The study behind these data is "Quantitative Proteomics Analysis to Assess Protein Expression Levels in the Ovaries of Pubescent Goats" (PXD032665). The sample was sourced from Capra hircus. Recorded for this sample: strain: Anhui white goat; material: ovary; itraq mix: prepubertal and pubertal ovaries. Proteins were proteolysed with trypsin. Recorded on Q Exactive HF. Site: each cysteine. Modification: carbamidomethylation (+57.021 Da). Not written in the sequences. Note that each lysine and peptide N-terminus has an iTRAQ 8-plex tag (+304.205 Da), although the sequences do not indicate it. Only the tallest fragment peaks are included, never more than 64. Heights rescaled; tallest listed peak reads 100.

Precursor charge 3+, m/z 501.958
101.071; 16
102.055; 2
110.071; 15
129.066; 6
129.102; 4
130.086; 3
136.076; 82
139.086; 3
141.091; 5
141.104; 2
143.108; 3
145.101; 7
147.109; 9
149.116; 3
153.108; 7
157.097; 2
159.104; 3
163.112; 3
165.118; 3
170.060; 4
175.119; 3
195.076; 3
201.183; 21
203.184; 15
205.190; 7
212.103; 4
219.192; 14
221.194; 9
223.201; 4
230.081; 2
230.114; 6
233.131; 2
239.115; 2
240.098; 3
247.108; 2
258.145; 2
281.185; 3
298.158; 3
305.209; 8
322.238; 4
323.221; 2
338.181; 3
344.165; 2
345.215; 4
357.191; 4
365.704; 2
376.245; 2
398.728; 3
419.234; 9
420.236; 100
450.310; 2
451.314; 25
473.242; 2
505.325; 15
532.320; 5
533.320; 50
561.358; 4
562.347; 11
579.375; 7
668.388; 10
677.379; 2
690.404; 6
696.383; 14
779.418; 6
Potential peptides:
1. DLYTQQK	fairly high
Modifications: only the fixed ones
Formula: C53[13C]14H110N16[15N]2O20
Calculated mass: 1502.8554 Da
Bond coverage: 5 of 6
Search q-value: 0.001
Observed mass: 1502.852 Da
Explained peaks:
imm(Q) 101.071
imm(Y) 136.076
int. TQ-H2O 212.103
int. TQ 230.114
whole tag 305.209
b1 420.236
y1 451.314
a2 505.325
b2 533.320
y2-H2O 561.358
y2-NH3 562.347
y2 579.375
a3 668.388
y3-NH3 690.404
b3 696.383
b4-H2O 779.418